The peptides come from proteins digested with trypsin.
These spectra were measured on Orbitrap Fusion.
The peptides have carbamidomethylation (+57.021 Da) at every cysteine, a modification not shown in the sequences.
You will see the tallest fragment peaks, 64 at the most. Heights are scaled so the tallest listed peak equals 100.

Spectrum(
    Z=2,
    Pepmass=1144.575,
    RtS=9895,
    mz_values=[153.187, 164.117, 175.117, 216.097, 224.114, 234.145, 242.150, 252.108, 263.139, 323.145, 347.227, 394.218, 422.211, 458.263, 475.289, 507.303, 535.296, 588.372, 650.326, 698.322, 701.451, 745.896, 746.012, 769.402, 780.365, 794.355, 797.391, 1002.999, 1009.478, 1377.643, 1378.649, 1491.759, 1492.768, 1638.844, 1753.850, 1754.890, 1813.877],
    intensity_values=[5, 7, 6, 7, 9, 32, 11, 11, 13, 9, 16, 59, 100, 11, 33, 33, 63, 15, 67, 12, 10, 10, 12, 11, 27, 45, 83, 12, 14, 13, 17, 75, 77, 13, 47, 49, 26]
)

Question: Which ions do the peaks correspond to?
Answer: y2 234.145 | y3 347.227 | y4 475.289 | y5 588.372 | y6 701.451 | y13 1491.759 | y14 1638.844 | y15 1753.850 | b4 422.211 | b5 535.296 | b6 650.326 | b7 797.391 | b9 1009.478 | b14^2 794.355 | b16 1813.877 | y4-NH3 458.263 | b7-NH3 780.365 | a4 394.218 | a5 507.303 | a7 769.402 | int(NH-CO) 224.114 | int(LQ) 242.150 | int(NH) 252.108 | int(ANH) 323.145 | y13 iso1 1492.768

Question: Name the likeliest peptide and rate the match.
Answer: VANHIDFPDYTANELLQISK, 0.90

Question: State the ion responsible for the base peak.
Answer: m/z 422.211 is assigned as b4, that is, the first 4 residues (VANH), charge 1+.

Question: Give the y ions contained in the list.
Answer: y2, y3, y4, y5, y6, y13, y14 and y15.

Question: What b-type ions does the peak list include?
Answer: b4, b5, b6, b7, b9, b14 and b16.

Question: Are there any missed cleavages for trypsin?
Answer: No missed cleavages.